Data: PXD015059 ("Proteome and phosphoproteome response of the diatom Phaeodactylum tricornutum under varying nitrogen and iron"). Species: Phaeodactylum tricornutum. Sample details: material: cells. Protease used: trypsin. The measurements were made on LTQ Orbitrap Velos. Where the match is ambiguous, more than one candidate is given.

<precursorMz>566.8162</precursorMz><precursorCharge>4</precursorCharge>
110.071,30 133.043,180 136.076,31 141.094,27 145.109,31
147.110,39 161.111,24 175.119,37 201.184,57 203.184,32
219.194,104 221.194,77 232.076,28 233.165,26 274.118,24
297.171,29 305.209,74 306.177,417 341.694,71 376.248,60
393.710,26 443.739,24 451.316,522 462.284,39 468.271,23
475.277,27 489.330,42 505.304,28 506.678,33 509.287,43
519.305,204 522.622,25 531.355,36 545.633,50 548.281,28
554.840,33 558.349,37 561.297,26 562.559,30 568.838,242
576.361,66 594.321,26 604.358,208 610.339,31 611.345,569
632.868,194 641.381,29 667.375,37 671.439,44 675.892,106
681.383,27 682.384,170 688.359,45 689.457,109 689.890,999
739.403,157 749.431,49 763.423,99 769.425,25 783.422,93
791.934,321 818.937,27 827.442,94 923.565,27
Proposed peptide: [iTRAQ8plex]-ALSIPHNVAGNFGAC[Carbamidomethyl]K[iTRAQ8plex]
Confidence: secure
Other possibilities: none found
Elemental formula: C86[13C]14H162N28[15N]2O27S | Theoretical neutral mass: 2263.2357 Da | Backbone bonds with an ion: 14 of 15 | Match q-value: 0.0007 | Species: Phaeodactylum tricornutum | Residues the ladder does not order: P5-H6
Peak identities:
y1	451.316
y2	611.345
y2^2	306.177
y3	682.384
y3^2	341.694
y4	739.403
y5^2	443.739
b1	376.248
b2	489.330
b3	576.361
b4	689.457
b6	923.565
b6^2	462.284
b7^2	519.305
b8^2	568.838
b9^2	604.358
b10^2	632.868
b11^2	689.890
b12^2	763.423
b13^2	791.934
b14^2	827.442
y2-NH3	594.321
b3-H2O	558.349
b4-H2O	671.439
b11-NH3^2	681.383
b13-NH3^2	783.422
b14-NH3^2	818.937
precursor-NH3^4	562.559
int AC[Carbamidomethyl]	232.076
immonium H	110.071
immonium C(cam)	133.043
whole tag	305.209